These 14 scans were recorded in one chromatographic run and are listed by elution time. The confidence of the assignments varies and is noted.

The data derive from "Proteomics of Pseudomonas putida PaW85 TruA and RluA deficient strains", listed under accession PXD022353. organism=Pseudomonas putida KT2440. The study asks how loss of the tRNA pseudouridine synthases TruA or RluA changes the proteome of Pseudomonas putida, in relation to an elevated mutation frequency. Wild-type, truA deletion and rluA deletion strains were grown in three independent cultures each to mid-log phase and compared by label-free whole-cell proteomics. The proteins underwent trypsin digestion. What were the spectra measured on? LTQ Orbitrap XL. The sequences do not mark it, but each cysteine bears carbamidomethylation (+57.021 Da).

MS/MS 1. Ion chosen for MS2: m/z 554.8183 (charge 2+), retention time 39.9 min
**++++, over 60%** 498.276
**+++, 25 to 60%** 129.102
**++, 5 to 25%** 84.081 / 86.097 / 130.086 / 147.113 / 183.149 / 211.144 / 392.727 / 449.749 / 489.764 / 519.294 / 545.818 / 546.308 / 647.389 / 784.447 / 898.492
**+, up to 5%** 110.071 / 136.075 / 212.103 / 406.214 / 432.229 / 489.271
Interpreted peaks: 84.081 is imm(K-NH3); 86.097 is imm(L/I); 110.071 is imm(H); 129.102 is y1-H2O; 130.086 is y1-NH3; 147.113 is y1; 183.149 is a2; 211.144 is b2; 212.103 is int PN; 392.727 is y6++; 406.214 is y3; 432.229 is b7++; 449.749 is y7++; 489.764 is y8-NH3++; 498.276 is y8++; 519.294 is y4; 545.818 is p-H2O++; 546.308 is p-NH3++; 647.389 is y5; 784.447 is y6; 898.492 is y7
Peptide call: LPNHKLCVK
ID confidence: very high

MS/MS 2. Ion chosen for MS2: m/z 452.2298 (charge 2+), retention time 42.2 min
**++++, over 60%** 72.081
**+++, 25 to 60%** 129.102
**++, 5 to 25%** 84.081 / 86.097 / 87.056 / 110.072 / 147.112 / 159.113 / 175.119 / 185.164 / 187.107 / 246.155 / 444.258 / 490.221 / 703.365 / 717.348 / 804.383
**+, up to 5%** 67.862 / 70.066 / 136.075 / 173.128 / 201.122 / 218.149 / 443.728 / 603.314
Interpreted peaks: 72.081 is imm(V); 86.097 is imm(L/I); 87.056 is imm(N); 159.113 is a2; 175.119 is y1; 187.107 is b2; 246.155 is y2; 490.221 is y4; 603.314 is y5; 717.348 is y6; 804.383 is y7
Peptide call: VSNLEDAR
ID confidence: very high

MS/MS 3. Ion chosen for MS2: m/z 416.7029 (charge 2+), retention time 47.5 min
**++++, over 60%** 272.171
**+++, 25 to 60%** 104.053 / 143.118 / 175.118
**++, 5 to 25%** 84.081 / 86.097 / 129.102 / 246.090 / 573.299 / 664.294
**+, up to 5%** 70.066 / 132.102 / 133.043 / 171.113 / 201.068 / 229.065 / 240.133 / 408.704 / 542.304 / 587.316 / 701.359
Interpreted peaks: 70.066 is imm(P); 86.097 is imm(L/I); 104.053 is imm(M); 175.118 is y1; 229.065 is b2-NH3; 246.090 is b2; 272.171 is y2; 587.316 is y5; 701.359 is y6
Peptide call: MNSIDPR
ID confidence: very high

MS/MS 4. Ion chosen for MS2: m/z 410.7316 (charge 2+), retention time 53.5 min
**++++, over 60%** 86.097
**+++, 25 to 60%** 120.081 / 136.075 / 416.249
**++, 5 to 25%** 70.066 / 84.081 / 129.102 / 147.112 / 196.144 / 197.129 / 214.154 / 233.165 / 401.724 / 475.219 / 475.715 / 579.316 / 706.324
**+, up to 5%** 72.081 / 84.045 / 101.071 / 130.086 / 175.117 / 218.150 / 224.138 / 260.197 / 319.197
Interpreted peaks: 70.066 is imm(P); 84.045 is imm(Q-NH3); 84.081 is imm(K-NH3); 86.097 is imm(L/I); 101.071 is a1; 129.102 is y1-H2O; 130.086 is y1-NH3; 136.075 is imm(Y); 147.112 is y1; 214.154 is a2; 218.150 is y2; 224.138 is b2-H2O; 319.197 is y3; 401.724 is p-H2O++; 416.249 is y4; 579.316 is y5
Peptide call: QLYPTAK
ID confidence: very high

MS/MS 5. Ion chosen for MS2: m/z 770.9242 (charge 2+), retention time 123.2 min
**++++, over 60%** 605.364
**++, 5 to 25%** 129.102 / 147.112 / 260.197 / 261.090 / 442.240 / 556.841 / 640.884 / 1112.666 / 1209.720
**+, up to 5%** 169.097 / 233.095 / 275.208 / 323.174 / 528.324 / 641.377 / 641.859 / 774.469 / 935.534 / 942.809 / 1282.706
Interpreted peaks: 129.102 is y1-H2O; 147.112 is y1; 169.097 is int AP; 233.095 is a2; 261.090 is b2; 275.208 is y2; 323.174 is int PPQ; 556.841 is y10++; 605.364 is y11++; 640.884 is y12++; 774.469 is y7; 1112.666 is y10; 1209.720 is y11
Peptide call: EMAPPQISAEVLKK
ID confidence: high

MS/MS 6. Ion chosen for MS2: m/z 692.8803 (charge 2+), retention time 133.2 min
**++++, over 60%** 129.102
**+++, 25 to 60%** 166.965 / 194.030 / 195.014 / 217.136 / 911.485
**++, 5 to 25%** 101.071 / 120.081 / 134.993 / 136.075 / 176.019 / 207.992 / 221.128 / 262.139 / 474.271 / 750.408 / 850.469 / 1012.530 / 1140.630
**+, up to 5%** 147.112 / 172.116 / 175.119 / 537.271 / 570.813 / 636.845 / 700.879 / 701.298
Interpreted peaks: 129.102 is y1-H2O; 136.075 is imm(Y); 147.112 is y1; 217.136 is a2; 262.139 is y2; 474.271 is b4; 537.271 is int PYYL; 570.813 is y9++; 911.485 is y7; 1012.530 is y8; 1140.630 is y9
Peptide call: MIKTPYYLIDK
ID confidence: very high

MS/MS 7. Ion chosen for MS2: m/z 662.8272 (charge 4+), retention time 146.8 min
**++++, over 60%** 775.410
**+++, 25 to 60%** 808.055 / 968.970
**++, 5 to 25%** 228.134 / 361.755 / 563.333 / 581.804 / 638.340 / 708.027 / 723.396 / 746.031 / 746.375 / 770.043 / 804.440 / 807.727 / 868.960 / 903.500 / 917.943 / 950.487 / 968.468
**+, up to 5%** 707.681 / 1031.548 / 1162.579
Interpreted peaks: 228.134 is b3; 563.333 is y4; 581.804 is y9++; 638.340 is y10++; 707.681 is y19+++; 723.396 is y12++; 746.031 is y20+++; 775.410 is y6; 807.727 is y22+++; 808.055 is y22+++ 13C; 903.500 is y7; 917.943 is y16++; 968.468 is y17++; 968.970 is y17++ 13C; 1031.548 is y8
Peptide call: GGINADGKTGDGCGLLMQKPDQFLR
ID confidence: very high

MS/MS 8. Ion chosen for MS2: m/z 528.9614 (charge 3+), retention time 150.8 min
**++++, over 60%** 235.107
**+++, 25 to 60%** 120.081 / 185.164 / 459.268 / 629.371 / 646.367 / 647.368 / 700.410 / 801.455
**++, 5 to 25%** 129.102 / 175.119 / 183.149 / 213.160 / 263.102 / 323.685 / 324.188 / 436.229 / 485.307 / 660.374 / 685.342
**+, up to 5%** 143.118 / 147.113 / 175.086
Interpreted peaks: 175.119 is y1; 185.164 is a2; 213.160 is b2; 459.268 is y4; 629.371 is y6; 685.342 is b7; 700.410 is y7; 801.455 is y8
Peptide call: VIGQSEAVTAVANAVR
ID confidence: high

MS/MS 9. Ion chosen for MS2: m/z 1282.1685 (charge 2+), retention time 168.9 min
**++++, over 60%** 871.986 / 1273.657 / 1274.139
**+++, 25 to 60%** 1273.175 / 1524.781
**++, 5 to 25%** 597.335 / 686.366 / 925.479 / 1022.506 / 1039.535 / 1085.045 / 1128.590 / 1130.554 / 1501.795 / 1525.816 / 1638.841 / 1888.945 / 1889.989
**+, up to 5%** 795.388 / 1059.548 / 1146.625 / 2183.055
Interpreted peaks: 686.366 is y6; 795.388 is b7-NH3; 925.479 is b8; 1022.506 is b9-NH3; 1039.535 is b9; 1128.590 is y11; 1273.175 is p-H2O++; 1273.657 is p-NH3++; 1524.781 is y14; 1638.841 is y15
Peptide call: QQAIYAHLNPWIANGSIHAVTMK
ID confidence: low

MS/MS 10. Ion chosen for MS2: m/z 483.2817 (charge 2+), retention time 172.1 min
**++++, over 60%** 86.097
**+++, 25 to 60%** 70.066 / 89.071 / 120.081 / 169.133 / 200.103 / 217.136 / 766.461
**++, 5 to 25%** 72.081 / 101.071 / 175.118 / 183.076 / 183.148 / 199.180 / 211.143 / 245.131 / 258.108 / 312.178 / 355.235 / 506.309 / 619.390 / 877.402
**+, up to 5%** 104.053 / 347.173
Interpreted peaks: 86.097 is imm(L/I); 101.071 is imm(Q); 120.081 is imm(F); 175.118 is y1; 183.076 is b2-NH3; 200.103 is b2; 347.173 is b3; 506.309 is y4; 619.390 is y5; 766.461 is y6
Peptide call: AQFLFLAR
ID confidence: very high

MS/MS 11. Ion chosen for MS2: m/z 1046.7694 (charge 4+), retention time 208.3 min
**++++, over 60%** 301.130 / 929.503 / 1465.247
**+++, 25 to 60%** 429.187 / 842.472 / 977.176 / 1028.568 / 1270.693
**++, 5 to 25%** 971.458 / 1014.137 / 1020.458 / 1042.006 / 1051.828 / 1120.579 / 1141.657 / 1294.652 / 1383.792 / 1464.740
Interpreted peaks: 301.130 is b2; 429.187 is b3; 842.472 is y8; 929.503 is y9; 1020.458 is b9; 1028.568 is y10; 1141.657 is y11; 1270.693 is y12; 1383.792 is y13
Peptide call: YHQGFSSNVMTTGGEVHLAMAFNPSHLEIVSPVVEGSVR
ID confidence: low

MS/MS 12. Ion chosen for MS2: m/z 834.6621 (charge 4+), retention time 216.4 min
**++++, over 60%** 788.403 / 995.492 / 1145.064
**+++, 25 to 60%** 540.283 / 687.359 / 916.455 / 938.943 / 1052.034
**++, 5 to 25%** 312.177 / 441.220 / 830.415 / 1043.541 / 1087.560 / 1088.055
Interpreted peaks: 312.177 is y2; 441.220 is y3; 540.283 is y4; 687.359 is y5; 788.403 is y6; 830.415 is p-NH3++++; 916.455 is y7; 938.943 is b17++; 995.492 is b18++; 1052.034 is b19++; 1087.560 is b20++; 1088.055 is b20++ 13C; 1145.064 is b21++
Peptide call: SRVPVINGLSDESHPCQLLADMQTFVEHR
ID confidence: high

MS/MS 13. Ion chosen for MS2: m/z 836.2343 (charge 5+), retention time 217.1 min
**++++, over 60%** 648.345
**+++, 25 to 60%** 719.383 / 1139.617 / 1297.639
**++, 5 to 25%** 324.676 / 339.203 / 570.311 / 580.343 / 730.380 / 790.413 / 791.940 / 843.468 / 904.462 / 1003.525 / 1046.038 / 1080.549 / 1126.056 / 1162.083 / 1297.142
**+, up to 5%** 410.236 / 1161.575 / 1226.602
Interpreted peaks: 324.676 is y6++; 339.203 is int PQL; 410.236 is int PQLA; 648.345 is y6; 719.383 is y7; 790.413 is y8; 904.462 is y9; 1003.525 is y10; 1046.038 is b19++; 1126.056 is b20++; 1161.575 is b21++; 1162.083 is b21++ 13C
Peptide call: ATLLNKPVDWTQLDHVTSACASATPQLAAIVNAAPSAAFR
ID confidence: low

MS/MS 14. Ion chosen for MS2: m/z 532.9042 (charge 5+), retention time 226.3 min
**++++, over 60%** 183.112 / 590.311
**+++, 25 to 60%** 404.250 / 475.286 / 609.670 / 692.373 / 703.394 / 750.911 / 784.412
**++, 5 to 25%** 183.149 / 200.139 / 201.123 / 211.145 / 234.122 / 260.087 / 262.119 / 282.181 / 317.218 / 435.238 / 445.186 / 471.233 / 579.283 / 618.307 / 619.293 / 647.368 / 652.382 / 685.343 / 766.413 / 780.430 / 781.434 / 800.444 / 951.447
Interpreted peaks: 200.139 is a2; 234.122 is int FN-CO; 262.119 is int FN; 317.218 is y3; 404.250 is y4; 471.233 is b4-H2O; 475.286 is y5; 590.311 is y6; 618.307 is b5-H2O; 685.343 is int PAHLHE; 703.394 is y7; 750.911 is y14++; 800.444 is y15++
Peptide call: QVFNFALIKVPAHLHELLDASGLK
ID confidence: high